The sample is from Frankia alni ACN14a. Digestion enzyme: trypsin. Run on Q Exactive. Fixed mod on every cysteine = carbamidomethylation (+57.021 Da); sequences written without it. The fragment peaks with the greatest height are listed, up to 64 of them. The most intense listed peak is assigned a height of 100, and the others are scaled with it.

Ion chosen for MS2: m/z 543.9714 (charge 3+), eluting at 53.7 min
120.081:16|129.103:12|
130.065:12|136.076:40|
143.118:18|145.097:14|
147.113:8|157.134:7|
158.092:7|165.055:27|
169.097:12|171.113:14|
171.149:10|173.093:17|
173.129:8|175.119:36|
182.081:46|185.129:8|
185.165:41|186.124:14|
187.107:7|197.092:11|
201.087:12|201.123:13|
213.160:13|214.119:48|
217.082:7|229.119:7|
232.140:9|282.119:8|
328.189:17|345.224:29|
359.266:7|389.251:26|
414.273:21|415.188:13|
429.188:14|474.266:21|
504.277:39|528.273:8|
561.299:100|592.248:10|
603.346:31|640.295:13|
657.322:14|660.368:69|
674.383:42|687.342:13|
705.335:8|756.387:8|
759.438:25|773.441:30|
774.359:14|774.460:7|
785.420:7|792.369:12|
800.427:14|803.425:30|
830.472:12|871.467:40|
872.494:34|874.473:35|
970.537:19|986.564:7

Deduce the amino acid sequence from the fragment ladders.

For the precursor at m/z 543.9714 in charge state 3+, the neutral mass is 1628.892 Da.

The y-ion series, read from the C-terminus, with a start of 19.018 (water plus a proton):
y1 175.119: +156.101 = R
y2 232.140: +57.021 = G
y3 345.224: +113.084 = L/I
y4 474.266: +129.042 = E
y5 561.299: +87.033 = S
y6 660.368: +99.069 = V
y7 759.438: +99.070 = V
y8 830.472: +71.034 = A
Last y ion to MH+: 799.43 = a gap, not read here

b ions, from the N-terminus, starting at a proton (1.007):
b ion 687.342: +686.335 = a gap, not read here
b ion 800.427: +113.085 = L/I
b ion 871.467: +71.040 = A
b ion 970.537: +99.070 = V

From these steps alone: [686.335 Da]LAVVSELGR. L is written for L/I.

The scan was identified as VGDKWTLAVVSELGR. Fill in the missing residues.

VGDKWT weighs 686.339, for the gap of 686.335.
The whole peptide comes to 1628.889 Da, against 1628.892 measured.

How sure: firm
Explained peaks: [(561.299, "y_5"), (660.368, "y_6"), (871.467, "b_8"), (175.119, "y_1"), (345.224, "y_3"), (759.438, "y_7"), (474.266, "y_4"), (970.537, "b_9"), (800.427, "b_7"), (687.342, "b_6"), (129.103, "a_2"), (830.472, "y_8"), (232.140, "y_2"), (158.092, "y_1-17")]